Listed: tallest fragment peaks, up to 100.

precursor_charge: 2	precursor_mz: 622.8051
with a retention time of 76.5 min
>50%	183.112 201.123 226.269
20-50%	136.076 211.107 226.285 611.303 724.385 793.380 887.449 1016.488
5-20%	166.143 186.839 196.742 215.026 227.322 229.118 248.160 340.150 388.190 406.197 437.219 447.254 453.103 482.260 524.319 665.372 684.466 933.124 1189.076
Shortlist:
* EVEYLESFTK [0.99]
Modified residues: none; Calculated mass: 1243.5972 Da; Mass error: -1.3 ppm; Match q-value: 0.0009; From protein: fructose-bisphosphatase (CHLRE_12g510650v5, A8IKQ0); Taxon: Chlamydomonas reinhardtii
Marked peaks: y2 248.160; y4 482.260; y5 611.303; y6 724.385; y7 887.449; y8 1016.488; b2 229.118; b2-H2O 211.107; b3-H2O 340.150; a2 201.123; internal-EYL 406.197; imm. Y 136.076

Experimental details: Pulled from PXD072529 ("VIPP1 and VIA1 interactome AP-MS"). Species listed for the study: Synechocystis sp. PCC 6803 and Chlamydomonas reinhardtii. The sample: extract: co-immunoprecipitation eluate, in-gel trypsin digest. Protein cleavage by trypsin. For these spectra the fragmentation method was HCD.